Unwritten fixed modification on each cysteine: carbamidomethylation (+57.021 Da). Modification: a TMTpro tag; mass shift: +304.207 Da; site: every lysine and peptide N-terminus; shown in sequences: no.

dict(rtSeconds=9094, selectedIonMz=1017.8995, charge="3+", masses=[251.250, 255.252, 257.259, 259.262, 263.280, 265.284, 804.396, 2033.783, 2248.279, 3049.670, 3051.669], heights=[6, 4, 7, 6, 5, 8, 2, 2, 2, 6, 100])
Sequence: GIGGSDLGPLMVTEALKPYASGGPR, 60%
Explained peaks: 804.396 y_8 | 2248.279 b_17 | 3051.669 p

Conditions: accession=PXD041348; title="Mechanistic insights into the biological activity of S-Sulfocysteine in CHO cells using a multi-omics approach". The biological material was derived from Cricetulus griseus. Proteins were proteolysed with trypsin. The spectra were recorded on timsTOF Pro.